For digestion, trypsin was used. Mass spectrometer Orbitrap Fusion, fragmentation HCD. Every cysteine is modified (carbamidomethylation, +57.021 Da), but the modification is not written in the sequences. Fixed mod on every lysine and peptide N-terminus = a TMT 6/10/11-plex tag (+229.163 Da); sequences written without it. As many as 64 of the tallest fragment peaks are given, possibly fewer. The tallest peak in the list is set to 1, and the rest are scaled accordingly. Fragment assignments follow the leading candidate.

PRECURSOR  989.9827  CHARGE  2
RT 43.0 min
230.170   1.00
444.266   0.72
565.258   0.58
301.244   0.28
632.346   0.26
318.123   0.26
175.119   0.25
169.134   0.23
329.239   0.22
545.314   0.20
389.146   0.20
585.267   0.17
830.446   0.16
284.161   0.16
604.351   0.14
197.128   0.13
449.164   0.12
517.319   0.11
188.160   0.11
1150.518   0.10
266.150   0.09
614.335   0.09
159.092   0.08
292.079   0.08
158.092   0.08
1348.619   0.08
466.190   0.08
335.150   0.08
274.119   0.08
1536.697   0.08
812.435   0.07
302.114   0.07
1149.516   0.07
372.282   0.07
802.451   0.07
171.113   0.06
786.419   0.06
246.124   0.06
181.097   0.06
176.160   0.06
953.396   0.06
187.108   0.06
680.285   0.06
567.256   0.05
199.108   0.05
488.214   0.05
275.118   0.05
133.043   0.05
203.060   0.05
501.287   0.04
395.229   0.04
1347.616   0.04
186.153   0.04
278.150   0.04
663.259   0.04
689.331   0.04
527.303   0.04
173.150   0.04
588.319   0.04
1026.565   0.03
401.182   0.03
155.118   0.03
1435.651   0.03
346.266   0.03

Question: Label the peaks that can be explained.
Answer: y1 +R (175.119) | y2 +C (335.150) | y3 +M (466.190) | y4 +V (565.258) | y5 +D (680.285) | y7 +SW (953.396) | y9 +PV (1149.516) | y11 +PT (1347.616) | b1 +V (329.239) | b2 +D (444.266) | b3 +T (545.314) | b4 +S (632.346) | b6 +PT (830.446) | b8 +PV (1026.565) | y1-NH3 (158.092) | y2-NH3 (318.123) | y3-NH3 (449.164) | y5-NH3 (663.259) | b3-H2O (527.303) | b4-H2O (614.335) | b6-H2O (812.435) | a1 (301.244) | a3 (517.319) | a4 (604.351) | a6 (802.451) | int. PV-CO (169.134) | int. PT-CO (171.113) | int. PT-H2O (181.097) | int. VS (187.108) | int. PV (197.128) | int. PT (199.108) | int. SW-CO (246.124) | int. PVS-H2O (266.150) | int. SW (274.119) | int. PVS (284.161) | int. MC (292.079) | int. WD (302.114) | int. SWD (389.146) | int. PTPV (395.229) | int. WDV (401.182) | int. VSWD (488.214) | int. PVSWD (585.267) | imm. C(cam) (133.043) | imm. W (159.092) | whole tag (230.170)

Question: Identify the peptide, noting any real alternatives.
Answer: VDTSPTPVSWDVMCR (confidence 99%)

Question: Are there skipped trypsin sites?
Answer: None.

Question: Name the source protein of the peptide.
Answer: NADH dehydrogenase [ubiquinone] 1 beta subcomplex subunit 8, mitochondrial (Ndufb8, B2RYS8), residues 117 to 131; the same sequence is also encoded elsewhere (other genes: 1).

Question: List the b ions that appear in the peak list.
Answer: b1, b2, b3, b4, b6 and b8.